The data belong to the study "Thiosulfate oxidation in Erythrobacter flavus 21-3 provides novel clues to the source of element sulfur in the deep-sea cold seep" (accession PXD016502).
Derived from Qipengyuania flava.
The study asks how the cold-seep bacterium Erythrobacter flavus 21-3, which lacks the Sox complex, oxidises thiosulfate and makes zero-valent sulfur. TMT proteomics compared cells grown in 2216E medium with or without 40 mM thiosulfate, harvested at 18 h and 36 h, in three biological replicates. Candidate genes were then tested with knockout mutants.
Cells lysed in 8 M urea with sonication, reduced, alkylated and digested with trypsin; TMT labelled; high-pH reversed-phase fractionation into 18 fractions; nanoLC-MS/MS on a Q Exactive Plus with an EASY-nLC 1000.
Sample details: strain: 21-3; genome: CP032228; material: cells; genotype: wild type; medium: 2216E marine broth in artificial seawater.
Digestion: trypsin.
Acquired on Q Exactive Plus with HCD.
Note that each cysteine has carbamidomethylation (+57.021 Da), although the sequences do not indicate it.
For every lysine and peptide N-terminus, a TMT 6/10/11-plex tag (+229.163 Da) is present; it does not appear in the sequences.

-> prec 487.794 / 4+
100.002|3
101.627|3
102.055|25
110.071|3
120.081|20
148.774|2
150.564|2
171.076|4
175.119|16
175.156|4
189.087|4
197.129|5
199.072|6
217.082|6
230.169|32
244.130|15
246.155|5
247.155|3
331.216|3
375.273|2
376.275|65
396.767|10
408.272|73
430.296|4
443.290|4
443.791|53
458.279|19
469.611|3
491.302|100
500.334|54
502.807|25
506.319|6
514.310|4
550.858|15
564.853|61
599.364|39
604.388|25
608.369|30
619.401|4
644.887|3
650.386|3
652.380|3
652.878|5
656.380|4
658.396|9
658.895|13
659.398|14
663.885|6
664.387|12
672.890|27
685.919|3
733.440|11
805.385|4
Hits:
- KIDALESEIDK (99%)
Chemical formula: C78[13C]12H153N16[15N]3O27; Explained intensity: 70%; Taxon: Qipengyuania flava; Stretches of unproven order: K1-D3
Annotated peaks: 491.302: y(2), 408.272: b(3)²⁺, 376.275: y(1), 564.853: b(6)²⁺, 500.334: b(5)²⁺, 443.791: b(4)²⁺, 599.364: b(7)-H2O²⁺, 230.169: intact tag, 608.369: b(7)²⁺, 672.890: b(8)²⁺, 102.055: E immonium, 604.388: y(3), 663.885: b(8)-H2O²⁺, 217.082: int(ES), 199.072: int(ES-H2O), 246.155: y(2)²⁺, 189.087: int(ES-CO)